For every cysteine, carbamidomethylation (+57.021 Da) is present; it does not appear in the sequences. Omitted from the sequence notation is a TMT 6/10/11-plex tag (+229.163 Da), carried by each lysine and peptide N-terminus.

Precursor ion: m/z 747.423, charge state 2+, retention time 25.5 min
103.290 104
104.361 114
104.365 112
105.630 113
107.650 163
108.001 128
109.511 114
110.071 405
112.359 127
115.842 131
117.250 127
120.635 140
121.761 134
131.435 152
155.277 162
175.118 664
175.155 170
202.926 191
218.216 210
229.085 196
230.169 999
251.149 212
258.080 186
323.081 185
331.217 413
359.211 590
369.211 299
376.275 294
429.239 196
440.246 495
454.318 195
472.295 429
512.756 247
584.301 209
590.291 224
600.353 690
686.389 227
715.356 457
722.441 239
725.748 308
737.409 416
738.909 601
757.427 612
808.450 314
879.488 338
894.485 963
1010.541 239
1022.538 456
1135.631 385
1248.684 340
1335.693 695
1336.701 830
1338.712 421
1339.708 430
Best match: ELQHAALGGAAAR
Chance of being right: 99%
Monoisotopic mass: 1492.8313 Da
Share of listed intensity explained: 52%
Backbone bonds with an ion: 8 of 12
Species: Felis catus
Observed mass: 1492.831 Da
Fragment ions: 175.118 y1; 686.389 y8; 757.427 y9; 894.485 y10; 1022.538 y11; 1135.631 y12; 359.211 b1; 472.295 b2; 600.353 b3; 737.409 b4; 808.450 b5; 879.488 b6; 440.246 b6++; 1248.684 b11; 331.217 a1; 738.909 prec-NH3++; 110.071 immonium H; 230.169 tag ion

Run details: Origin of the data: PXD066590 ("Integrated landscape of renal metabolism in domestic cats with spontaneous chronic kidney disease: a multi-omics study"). Species of origin: Felis catus. The sample: material: kidney cortex. The enzyme used for digestion was trypsin. The instrument was Orbitrap Fusion Lumos.